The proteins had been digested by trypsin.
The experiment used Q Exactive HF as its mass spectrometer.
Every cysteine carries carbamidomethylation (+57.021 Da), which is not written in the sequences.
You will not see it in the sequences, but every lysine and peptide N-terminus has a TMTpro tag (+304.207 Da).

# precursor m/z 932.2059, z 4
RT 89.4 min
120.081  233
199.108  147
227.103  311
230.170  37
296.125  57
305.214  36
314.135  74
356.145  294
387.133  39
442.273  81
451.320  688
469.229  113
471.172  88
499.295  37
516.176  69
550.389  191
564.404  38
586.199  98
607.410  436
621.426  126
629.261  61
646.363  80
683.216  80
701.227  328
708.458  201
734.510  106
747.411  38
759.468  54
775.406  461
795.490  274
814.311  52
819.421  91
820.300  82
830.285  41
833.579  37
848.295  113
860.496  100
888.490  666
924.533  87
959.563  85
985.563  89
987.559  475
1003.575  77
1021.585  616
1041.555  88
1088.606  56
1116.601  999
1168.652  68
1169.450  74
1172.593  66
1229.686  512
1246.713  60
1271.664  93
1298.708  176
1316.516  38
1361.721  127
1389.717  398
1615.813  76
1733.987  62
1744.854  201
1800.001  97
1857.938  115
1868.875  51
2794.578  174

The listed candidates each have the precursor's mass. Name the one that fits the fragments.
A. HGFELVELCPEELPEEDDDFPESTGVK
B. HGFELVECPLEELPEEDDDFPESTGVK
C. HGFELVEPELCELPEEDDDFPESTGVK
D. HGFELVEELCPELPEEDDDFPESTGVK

Select A (HGFELVELCPEELPEEDDDFPESTGVK). b and y ions matched: 21 for A, 19 for B, 19 for C and 19 for D.

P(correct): 99%
Marked peaks: 451.320: y1+ | 550.389: y2+ | 607.410: y3+ | 708.458: y4+ | 795.490: y5+ | 924.533: y6+ | 1021.585: y7+ | 1168.652: y8+ | 1868.875: y14+ | 442.273: b1+ | 499.295: b2+ | 646.363: b3+ | 775.406: b4+ | 888.490: b5+ | 987.559: b6+ | 1116.601: b7+ | 1229.686: b8+ | 1389.717: b9+ | 1615.813: b11+ | 1744.854: b12+ | 1857.938: b13+ | 1003.575: y7-H2O+ | 747.411: a4+ | 860.496: a5+ | 959.563: a6+ | 1088.606: a7+ | 1361.721: a9+ | 199.108: int PE-CO | 227.103: int PE | 296.125: int PES-H2O | 314.135: int PES | 356.145: int PEE | 387.133: int CPE | 469.229: int PEEL | 471.172: int PEED | 516.176: int CPEE | 586.199: int PEEDD | 701.227: int PEEDDD | 120.081: immonium F | 305.214: intact tag
Further peaks fit a co-eluting peptide: LTGSYNTMVGNNEGSMVLGLK, charge 3, m/z 931.83; its peaks: 564.404: y2+ | 621.426: y3+ | 734.510: y4+ | 833.579: y5+ | 1041.555: b7+ | 1172.593: b8+ | 1271.664: b9+